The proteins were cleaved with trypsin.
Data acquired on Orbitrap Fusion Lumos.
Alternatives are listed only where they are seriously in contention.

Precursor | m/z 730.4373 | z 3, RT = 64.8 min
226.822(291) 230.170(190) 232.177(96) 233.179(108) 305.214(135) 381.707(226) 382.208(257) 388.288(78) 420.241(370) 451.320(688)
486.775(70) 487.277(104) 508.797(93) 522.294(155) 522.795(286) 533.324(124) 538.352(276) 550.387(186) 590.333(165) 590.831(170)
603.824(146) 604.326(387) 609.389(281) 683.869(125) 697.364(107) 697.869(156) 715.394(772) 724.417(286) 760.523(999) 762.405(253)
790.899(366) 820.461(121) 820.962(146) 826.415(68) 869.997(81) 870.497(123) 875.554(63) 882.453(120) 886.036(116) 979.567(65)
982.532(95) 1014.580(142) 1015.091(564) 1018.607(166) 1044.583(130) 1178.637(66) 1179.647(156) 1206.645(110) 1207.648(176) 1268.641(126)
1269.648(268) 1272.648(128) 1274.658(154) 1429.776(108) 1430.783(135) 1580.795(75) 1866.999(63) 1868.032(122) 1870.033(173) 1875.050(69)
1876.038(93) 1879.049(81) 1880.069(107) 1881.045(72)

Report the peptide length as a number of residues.
It has 11 residues.

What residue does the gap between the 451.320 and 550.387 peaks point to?
The match is valine (V): gap 99.067, residue mass 99.068.

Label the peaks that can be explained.
451.320 (y1), 550.387 (y2), 760.523 (y4), 875.554 (y5), 420.241 (b1), 533.324 (b2), 882.453 (b5), 1429.776 (b7), 715.394 (b7²⁺), 820.461 (b9²⁺), 869.997 (b10²⁺), 305.214 (intact tag), 820.962 (b9²⁺+i), 870.497 (b10²⁺+i), 1430.783 (b7+i)

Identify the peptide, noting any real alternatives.
[TMTpro]-DIGYEK[TMTpro]DPLVK[TMTpro]
Conf.: high, 99%
Probably mixed in: [TMTpro]-REGDLPAYWADASK[TMTpro] (3+, m/z 729.73): 538.352 (y2), 609.389 (y3), 724.417 (y4), 762.405 (b4), 1206.645 (b8)